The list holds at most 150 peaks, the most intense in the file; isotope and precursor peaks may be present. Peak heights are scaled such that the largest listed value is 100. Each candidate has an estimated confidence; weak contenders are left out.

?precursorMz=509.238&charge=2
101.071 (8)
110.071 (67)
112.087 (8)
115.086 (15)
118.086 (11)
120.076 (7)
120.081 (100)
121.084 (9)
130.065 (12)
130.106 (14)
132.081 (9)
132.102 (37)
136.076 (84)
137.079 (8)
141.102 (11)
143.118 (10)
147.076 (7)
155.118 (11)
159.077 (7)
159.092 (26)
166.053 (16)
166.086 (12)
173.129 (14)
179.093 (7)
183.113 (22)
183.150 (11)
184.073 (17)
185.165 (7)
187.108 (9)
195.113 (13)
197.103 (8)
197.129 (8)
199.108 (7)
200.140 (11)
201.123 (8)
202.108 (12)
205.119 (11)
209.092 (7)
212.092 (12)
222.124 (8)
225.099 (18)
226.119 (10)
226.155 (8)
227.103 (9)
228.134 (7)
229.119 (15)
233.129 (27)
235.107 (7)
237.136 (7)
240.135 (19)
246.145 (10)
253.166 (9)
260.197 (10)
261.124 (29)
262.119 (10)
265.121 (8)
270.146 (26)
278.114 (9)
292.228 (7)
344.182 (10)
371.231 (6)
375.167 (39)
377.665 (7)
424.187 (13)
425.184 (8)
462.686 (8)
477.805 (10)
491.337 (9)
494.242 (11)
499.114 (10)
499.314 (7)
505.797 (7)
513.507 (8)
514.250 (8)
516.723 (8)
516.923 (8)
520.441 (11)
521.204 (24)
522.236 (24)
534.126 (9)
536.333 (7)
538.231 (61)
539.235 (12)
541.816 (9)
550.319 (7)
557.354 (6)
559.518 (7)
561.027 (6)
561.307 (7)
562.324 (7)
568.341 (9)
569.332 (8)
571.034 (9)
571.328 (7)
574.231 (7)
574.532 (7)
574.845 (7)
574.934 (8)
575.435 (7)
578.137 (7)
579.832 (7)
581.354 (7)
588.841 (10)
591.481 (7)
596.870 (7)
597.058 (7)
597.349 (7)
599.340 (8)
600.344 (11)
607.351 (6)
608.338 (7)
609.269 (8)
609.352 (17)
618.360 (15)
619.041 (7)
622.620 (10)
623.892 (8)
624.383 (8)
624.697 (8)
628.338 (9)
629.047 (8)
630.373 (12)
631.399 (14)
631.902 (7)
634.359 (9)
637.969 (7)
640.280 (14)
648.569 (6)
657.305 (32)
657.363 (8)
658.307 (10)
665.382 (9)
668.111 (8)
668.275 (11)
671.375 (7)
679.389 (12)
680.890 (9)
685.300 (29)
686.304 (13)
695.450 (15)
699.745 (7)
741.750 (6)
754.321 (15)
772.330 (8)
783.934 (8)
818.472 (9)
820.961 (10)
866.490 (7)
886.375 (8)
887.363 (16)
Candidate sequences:
  YPYNFSNL | confident, 98%
Mods: none
Molecular formula: C49H64N10O14
Share of listed intensity explained: 34%
Cleavages seen: 6 of 7
From protein: Zinc finger and BTB domain-containing protein 4 (ZBTB4, Q9P1Z0)
Residues: 934-941
Neutral mass: 1016.461 Da
Order not fixed by the main ion series: Y1-P2
Peak assignments:
mz,ion
132.102,y1 +L
246.145,y2 +N
261.124,b2 +YP
424.187,b3 +Y
538.231,b4 +N
685.300,b5 +F
772.330,b6 +S
886.375,b7 +N
228.134,y2-H2O
229.119,y2-NH3
521.204,b4-NH3
668.275,b5-NH3
754.321,b6-H2O
233.129,a2
657.305,a5
375.167,internal PYN
425.184,internal YNF
522.236,internal PYNF
609.269,internal PYNFS
120.081,F immonium
136.076,Y immonium
121.084,F immonium+i
137.079,Y immonium+i
539.235,b4+i
658.307,a5+i
686.304,b5+i

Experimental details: The sample material stems from Homo sapiens. Protease: none. Measured on Orbitrap Eclipse (HCD).